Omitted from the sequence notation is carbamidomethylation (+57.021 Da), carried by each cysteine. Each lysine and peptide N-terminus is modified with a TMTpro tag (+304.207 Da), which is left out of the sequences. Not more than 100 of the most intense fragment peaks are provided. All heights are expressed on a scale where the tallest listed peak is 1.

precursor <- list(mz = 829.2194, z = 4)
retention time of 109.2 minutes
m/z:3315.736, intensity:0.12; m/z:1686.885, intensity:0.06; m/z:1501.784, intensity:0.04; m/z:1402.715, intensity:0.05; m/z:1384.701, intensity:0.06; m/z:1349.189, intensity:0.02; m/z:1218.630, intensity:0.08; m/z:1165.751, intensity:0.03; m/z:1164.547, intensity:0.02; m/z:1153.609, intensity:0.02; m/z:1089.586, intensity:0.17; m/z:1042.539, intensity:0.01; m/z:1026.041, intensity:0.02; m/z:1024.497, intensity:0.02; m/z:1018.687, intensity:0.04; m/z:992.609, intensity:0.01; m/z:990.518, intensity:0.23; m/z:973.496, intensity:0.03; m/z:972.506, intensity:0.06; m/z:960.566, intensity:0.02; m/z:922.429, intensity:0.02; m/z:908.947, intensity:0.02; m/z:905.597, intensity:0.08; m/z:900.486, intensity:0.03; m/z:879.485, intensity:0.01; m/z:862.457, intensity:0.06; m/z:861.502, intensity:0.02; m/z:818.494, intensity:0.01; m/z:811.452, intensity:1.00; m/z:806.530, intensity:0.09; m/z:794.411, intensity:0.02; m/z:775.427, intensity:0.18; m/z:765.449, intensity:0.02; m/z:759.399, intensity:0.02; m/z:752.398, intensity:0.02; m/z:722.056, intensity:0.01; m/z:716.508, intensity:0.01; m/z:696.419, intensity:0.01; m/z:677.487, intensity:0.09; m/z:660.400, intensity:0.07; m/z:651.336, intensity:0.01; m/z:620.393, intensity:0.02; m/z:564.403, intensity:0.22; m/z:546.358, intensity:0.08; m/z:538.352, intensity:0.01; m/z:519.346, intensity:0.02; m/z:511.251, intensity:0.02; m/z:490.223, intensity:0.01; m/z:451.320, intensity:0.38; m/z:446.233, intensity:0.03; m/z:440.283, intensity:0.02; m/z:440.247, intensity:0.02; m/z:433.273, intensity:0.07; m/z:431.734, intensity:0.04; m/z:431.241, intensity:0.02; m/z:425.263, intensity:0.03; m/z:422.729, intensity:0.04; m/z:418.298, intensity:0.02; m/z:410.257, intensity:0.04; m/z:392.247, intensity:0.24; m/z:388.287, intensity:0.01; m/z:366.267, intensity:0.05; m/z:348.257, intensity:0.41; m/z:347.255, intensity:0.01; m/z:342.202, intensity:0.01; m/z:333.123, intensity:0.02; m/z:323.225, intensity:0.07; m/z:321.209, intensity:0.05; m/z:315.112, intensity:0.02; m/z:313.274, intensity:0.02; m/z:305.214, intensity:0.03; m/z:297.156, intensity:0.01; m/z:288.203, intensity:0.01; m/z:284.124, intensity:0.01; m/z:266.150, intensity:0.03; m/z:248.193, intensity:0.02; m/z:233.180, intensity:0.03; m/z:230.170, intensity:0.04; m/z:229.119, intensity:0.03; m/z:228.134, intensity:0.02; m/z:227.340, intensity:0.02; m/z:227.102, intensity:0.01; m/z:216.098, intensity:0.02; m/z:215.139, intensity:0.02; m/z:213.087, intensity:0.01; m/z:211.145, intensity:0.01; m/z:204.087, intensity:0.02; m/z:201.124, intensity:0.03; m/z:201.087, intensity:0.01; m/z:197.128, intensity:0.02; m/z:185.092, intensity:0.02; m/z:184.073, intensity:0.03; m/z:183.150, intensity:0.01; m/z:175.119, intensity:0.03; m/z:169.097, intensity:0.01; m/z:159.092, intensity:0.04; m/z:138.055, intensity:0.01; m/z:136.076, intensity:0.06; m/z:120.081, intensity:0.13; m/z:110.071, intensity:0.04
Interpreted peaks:
120.08,imm. F
305.21,intact tag
315.11,internal CAT-H2O
333.12,internal CAT
342.20,internal LVE
433.27,b1
451.32,y1
546.36,b2
564.40,y2
660.40,b3
677.49,y3
775.43,b4
806.53,y4
862.46,b5
905.60,y5
972.51,b6-H2O
973.50,b6-NH3
990.52,b6
1018.69,y6
1089.59,b7
1165.75,y7
1218.63,b8
1402.72,b10-H2O
1501.78,b11-H2O
Candidate: QLNDSQVETTVCATLLAFLVELLK, 0.99
Modified residues: only the fixed ones | Elemental formula: C136[13C]14H251N31[15N]4O45S | Bond coverage: 15 of 23 | Taxon: Rattus norvegicus | Neutral mass: 3312.848 Da

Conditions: The origin of the sample is Rattus norvegicus. Digestion: trypsin. The spectra were recorded on Q Exactive HF.